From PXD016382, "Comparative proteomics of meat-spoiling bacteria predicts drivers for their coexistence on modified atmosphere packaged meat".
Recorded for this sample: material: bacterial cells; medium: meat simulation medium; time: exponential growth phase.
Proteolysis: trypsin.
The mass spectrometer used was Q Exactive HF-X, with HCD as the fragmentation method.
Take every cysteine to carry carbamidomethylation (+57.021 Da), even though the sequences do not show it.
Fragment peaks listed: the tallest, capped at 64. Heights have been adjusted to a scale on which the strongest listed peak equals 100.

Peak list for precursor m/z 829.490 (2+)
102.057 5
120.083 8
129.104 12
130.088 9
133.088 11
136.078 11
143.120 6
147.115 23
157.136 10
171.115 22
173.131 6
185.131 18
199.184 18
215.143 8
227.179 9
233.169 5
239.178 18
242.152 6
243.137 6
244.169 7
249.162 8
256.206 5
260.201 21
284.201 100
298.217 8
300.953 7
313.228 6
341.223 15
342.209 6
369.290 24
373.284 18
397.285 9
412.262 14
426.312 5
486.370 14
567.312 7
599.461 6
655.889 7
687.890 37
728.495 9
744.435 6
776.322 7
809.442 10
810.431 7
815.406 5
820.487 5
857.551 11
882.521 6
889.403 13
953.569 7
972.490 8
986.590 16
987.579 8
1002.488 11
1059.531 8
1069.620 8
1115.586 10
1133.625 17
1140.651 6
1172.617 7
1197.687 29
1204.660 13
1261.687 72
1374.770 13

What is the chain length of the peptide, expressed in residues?
15 amino acid residues.

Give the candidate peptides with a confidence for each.
1. IGIIGAM[+15.9949]EEEILLLK [near certain, 99%]

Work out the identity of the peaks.
b3+	284.20
y11+	1261.69
y12++	687.89
y11-CH4SO+	1197.69
a4+	369.29
y1+	147.12
b2+	171.12
y2+	260.20
II-CO internal	199.18
y3+	373.28
y9+	1133.63
y8+	986.59
GIIG internal	341.22
y4+	486.37
y10+	1204.66
y12+	1374.77
y1-H2O+	129.10
y7+	857.55
II internal	227.18
y6+	728.50
y1-NH3+	130.09
b4+	397.29
EI-CO internal	215.14
b10+	1059.53
y9-CH4SO+	1069.62
b11+	1172.62
y9++	567.31
y12-CH4SO++	655.89
a2+	143.12
EI internal	243.14
IGA internal	242.15
y13++	744.44
y5+	599.46
a3+	256.21
E immonium	102.06
precursor-H2O++	820.49